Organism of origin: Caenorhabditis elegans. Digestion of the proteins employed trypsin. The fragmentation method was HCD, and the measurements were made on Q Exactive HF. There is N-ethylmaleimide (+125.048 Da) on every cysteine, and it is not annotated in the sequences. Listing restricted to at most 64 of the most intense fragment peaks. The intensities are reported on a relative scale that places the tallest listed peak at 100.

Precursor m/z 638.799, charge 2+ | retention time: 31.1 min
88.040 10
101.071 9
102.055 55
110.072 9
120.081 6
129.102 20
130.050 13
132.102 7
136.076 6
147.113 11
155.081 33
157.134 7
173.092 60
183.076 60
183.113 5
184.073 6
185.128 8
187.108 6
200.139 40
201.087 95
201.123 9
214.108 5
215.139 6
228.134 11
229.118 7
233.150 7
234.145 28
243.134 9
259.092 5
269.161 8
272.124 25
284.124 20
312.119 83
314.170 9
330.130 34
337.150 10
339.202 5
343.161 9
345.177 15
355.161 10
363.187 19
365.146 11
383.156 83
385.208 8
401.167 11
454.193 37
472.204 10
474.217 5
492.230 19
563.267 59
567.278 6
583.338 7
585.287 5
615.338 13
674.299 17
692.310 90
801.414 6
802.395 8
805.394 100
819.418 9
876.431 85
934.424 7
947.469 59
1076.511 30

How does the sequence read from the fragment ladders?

A precursor at m/z 638.799 with charge 2+ means a neutral mass of 1275.583 Da.

The y series is read from the C-terminus and starts from water plus a proton (19.018):
y1 147.113: +128.095 = K
y2 234.145: +87.032 = S
y3 363.187: +129.042 = E
y4 492.230: +129.043 = E
y5 563.267: +71.037 = A
y6 692.310: +129.043 = E
y7 805.394: +113.084 = L/I
y8 876.431: +71.037 = A
y9 947.469: +71.038 = A
y10 1076.511: +129.042 = E
Gap from the last y ion to MH+: 200.08 = possibly A + E (order not shown)

b series, read from the N-terminus, starting from a proton (1.007):
b2 201.087: +200.080 = possibly A + E (order not shown)
b3 330.130: +129.043 = E
b4 401.167: +71.037 = A
b5 472.204: +71.037 = A
b6 585.287: +113.083 = L/I

From these steps alone: <gap 200.080>EAALEAEESK. Any L could be I.

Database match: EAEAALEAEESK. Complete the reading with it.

- EA: calculated 200.080, observed 200.080
Peptide mass: 1275.583 Da (calculated).

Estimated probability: 99%
Interpreted peaks: y(1) 147.11; y(2) 234.15; y(3) 363.19; y(4) 492.23; y(5) 563.27; y(6) 692.31; y(7) 805.39; y(8) 876.43; y(9) 947.47; y(10) 1076.51; b(2) 201.09; b(3) 330.13; b(4) 401.17; b(5) 472.20; b(6) 585.29; y(1)-H2O 129.10; y(3)-H2O 345.18; y(4)-H2O 474.22; y(6)-H2O 674.30; b(2)-H2O 183.08; b(3)-H2O 312.12; b(4)-H2O 383.16; b(5)-H2O 454.19; b(6)-H2O 567.28; a(1) 102.06; a(2) 173.09; int AL-CO 157.13; int AL 185.13; int LE-CO 215.14; int LE 243.13; int EE 259.09; int AEA 272.12; int ALE 314.17; int AEAA 343.16; int EAAL 385.21